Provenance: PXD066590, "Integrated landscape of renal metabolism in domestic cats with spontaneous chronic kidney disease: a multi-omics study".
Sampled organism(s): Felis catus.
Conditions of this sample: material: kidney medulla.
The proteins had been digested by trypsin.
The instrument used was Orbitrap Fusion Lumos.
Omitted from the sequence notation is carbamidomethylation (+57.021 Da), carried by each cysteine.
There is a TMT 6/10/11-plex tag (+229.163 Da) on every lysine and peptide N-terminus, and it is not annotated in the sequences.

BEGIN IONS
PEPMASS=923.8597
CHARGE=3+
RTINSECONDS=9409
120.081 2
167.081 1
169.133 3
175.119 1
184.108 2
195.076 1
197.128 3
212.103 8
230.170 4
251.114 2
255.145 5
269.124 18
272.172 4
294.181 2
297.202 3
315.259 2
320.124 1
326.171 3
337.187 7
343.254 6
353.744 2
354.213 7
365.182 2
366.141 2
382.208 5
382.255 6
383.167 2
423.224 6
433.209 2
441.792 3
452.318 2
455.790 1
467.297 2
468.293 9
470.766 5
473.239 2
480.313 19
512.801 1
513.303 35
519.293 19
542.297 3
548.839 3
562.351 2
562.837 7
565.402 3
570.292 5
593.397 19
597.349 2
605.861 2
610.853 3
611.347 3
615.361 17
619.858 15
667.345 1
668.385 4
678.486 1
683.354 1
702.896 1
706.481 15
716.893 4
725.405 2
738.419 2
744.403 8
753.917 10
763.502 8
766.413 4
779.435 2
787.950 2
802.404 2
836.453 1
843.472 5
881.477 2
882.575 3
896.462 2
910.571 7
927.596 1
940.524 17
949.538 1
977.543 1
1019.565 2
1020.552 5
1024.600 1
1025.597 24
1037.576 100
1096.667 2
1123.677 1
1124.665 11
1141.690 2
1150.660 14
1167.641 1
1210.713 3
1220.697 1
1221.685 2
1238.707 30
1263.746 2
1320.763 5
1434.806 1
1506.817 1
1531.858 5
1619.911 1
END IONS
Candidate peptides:
#1 LHLLGFDVNPNGLLPPVEFPVPR, 99%
Modified residues: only the fixed ones
Calculated mass: 2768.5580 Da
Mass error: -0.3 ppm
Matched intensity: 90%
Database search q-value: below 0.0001
Order not shown by the fragments: P20-V21
Fragment assignments:
y1 175.119
y2 272.172
y4 468.293
y5 615.361
y6 744.403
y7 843.472
y8 940.524
y8++ 470.766
y9 1037.576
y9++ 519.293
y10 1150.660
y11 1263.746
y12 1320.763
y13 1434.806
y14 1531.858
b1 343.254
b2 480.313
b3 593.397
b3++ 297.202
b4 706.481
b4++ 353.744
b5 763.502
b5++ 382.255
b6 910.571
b6++ 455.790
b7 1025.597
b7++ 513.303
b8 1124.665
b8++ 562.837
b9 1238.707
b9++ 619.858
b10++ 668.385
b11++ 725.405
b12 1506.817
b12++ 753.917
b13 1619.911
y2-NH3 255.145
y3-NH3 354.213
y9-H2O 1019.565
y9-NH3 1020.552
b9-H2O 1220.697
b9-NH3 1221.685
b9-H2O++ 610.853
b9-NH3++ 611.347
b11-NH3++ 716.893
a1 315.259
a2 452.318
a3 565.402
a4 678.486
a6 882.575
a8 1096.667
a9 1210.713
internal PV-CO 169.133
internal NP-CO 184.108
internal PV 197.128
internal NP 212.103
internal PNG 269.124
internal PPV 294.181
internal GFD 320.124
internal PVE 326.171
internal PNGL 382.208
internal NPNG 383.167
internal PPVE 423.224
internal LGFD 433.209
internal PVEF 473.239
internal PPVEF 570.292
internal PPVEFP 667.345
immonium F 120.081
intact tag 230.170